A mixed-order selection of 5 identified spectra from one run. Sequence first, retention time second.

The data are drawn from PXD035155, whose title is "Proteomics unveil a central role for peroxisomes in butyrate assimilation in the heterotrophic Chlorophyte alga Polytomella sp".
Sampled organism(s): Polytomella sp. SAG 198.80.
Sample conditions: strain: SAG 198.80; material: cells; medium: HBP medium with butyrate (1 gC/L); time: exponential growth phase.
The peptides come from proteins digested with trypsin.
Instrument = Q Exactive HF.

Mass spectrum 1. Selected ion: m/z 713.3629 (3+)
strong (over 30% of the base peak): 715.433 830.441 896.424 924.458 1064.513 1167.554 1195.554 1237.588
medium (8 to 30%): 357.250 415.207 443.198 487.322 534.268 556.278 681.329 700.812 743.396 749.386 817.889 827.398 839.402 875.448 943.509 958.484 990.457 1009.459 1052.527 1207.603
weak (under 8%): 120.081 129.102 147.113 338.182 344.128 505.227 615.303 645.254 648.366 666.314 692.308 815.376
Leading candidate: RVYN[+0.9840]FSAGPAMLPMDVLQK, probability 95%
Matched peaks: 896.424 (b8) | 830.441 (y7) | 1064.513 (b10) | 1195.554 (b11) | 1167.554 (a11) | 534.268 (b4) | 487.322 (y4) | 839.402 (b7) | 681.329 (b5) | 443.198 (int. PMDV) | 556.278 (int. PMDVL) | 344.128 (int. PMD) | 120.081 (b2-NH3^2) | 129.102 (y1-H2O) | 147.113 (y1)
tR = 48.3 min

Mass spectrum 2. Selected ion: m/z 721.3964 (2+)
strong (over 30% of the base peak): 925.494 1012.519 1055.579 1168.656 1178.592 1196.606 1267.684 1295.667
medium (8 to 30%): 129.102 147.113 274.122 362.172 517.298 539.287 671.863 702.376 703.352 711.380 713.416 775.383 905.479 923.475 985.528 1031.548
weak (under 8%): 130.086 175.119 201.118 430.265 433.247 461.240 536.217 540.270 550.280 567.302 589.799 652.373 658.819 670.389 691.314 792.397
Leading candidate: VC[+71.0371]IGLRPDSPSVK, probability 90%
Matched peaks: 1168.656 (y11) | 925.494 (b8) | 1196.606 (b11) | 1267.684 (a12) | 1012.519 (b9) | 1295.667 (b12) | 1055.579 (y10) | 1178.592 (b11-H2O) | 711.380 (y7-H2O) | 671.863 (y12^2) | 517.298 (y5) | 713.416 (b6) | 274.122 (b2) | 129.102 (y1-H2O) | 147.113 (y1) | 589.799 (b11-H2O^2) | 430.265 (y4) | 130.086 (y1-NH3)
tR = 16.5 min

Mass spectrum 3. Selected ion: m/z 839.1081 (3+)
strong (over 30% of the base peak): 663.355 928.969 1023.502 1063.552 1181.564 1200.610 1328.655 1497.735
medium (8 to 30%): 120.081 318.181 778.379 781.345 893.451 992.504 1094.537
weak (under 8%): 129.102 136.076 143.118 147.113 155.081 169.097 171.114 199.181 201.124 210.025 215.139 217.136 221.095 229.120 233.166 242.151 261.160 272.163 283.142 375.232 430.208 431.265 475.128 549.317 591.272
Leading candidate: GLFIIDPQGFVQHATIN[+0.9840]NLGFGR, probability 95%
Matched peaks: 928.969 (y17^2) | 1328.655 (y12) | 1200.610 (y11) | 1063.552 (y10) | 663.355 (y6) | 992.504 (y9) | 778.379 (y7) | 318.181 (b3) | 120.081 (immonium F) | 549.317 (y5) | 430.208 (int. PQGF) | 233.166 (int. LF-CO) | 431.265 (b4) | 283.142 (int. PQG) | 261.160 (int. LF) | 201.124 (int. ID-CO) | 171.114 (b2) | 143.118 (a2) | 229.120 (int. ID) | 215.139 (int. TI)
tR = 60.3 min

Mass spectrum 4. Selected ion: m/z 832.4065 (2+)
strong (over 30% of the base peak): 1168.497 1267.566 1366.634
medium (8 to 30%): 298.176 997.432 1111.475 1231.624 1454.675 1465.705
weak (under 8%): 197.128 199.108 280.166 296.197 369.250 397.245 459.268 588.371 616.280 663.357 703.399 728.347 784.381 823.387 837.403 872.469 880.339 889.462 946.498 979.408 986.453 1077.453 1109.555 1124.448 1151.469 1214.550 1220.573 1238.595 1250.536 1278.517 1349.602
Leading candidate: TPVVVGNC[+57.0215]C[+71.0371]GFAVNR, probability 90%
Matched peaks: 1168.497 (y10) | 1267.566 (y11) | 1366.634 (y12) | 1465.705 (y13) | 1111.475 (y9) | 997.432 (y8) | 298.176 (b3) | 1151.469 (y10-NH3) | 397.245 (b4) | 1250.536 (y11-NH3) | 1349.602 (y12-NH3) | 663.357 (y6) | 837.403 (y7) | 296.197 (int. PVV) | 369.250 (a4) | 459.268 (y4) | 199.108 (b2) | 197.128 (int. PV) | 280.166 (b3-H2O)
tR = 23.8 min

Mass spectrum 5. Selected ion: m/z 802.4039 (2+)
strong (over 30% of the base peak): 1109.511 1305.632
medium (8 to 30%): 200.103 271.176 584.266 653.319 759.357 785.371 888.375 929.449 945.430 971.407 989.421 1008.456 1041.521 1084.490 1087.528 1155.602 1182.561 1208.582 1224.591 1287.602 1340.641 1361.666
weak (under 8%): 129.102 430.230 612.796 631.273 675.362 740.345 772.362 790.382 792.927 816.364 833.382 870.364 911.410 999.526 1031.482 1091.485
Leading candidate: AAGVPVTW[+31.9898]DEQTIGK, probability 90%
Matched peaks: 1305.632 (y11) | 1109.511 (y9) | 1208.582 (y10) | 653.319 (y11^2) | 1008.456 (y8) | 929.449 (b9) | 1287.602 (b12) | 200.103 (b3) | 631.273 (int. PVTW[+31.9898]D) | 790.382 (y7) | 1091.485 (y9-H2O) | 911.410 (b9-H2O) | 675.362 (y6) | 129.102 (y1-H2O)
tR = 24.7 min